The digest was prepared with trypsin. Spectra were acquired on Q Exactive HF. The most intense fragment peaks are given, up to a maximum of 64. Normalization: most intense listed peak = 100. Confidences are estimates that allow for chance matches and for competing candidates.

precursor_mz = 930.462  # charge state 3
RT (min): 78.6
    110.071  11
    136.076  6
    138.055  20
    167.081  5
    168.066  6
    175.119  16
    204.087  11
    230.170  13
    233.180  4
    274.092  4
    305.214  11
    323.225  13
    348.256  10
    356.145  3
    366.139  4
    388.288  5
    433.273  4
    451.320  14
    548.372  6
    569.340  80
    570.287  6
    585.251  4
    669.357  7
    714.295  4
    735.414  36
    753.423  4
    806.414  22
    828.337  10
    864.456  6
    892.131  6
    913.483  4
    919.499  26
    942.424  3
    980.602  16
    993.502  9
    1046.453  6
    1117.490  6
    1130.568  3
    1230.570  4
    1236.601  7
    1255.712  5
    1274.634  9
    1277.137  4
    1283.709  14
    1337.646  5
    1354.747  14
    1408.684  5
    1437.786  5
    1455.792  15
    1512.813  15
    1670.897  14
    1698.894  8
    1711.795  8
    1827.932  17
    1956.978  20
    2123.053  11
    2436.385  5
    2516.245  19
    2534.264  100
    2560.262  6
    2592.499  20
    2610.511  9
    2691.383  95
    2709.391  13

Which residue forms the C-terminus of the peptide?
Arginine (R).

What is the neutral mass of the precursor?
The value is 2788.364 Da, the product of (m/z − 1.00728) and 3.

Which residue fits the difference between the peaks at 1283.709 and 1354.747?
The residue mass of alanine (A) is 71.037, which matches the gap of 71.038.

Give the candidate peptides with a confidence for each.
1. (tmtpro)-QK(tmtpro)DSSEATGWEEPS(ph)PPSIR (very strong, 99%)

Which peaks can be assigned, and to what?
175.119 -> y1 | 569.340 -> y5 | 433.273 -> b1 | 980.602 -> b3 | 1283.709 -> b6 | 1354.747 -> b7 | 1455.792 -> b8 | 1512.813 -> b9 | 1698.894 -> b10 | 1827.932 -> b11 | 1956.978 -> b12 | 735.414 -> y7-H3PO4 | 864.456 -> y8-H3PO4 | 993.502 -> y9-H3PO4 | 1236.601 -> y11-H3PO4 | 1337.646 -> y12-H3PO4 | 1408.684 -> y13-H3PO4 | 1711.795 -> y16-H3PO4 | 669.357 -> b7-NH3²⁺ | 1437.786 -> b8-H2O | 2123.053 -> b14-H3PO4 | 1255.712 -> a6 | 1670.897 -> a10 | 356.145 -> int. EEP | 305.214 -> cleaved tag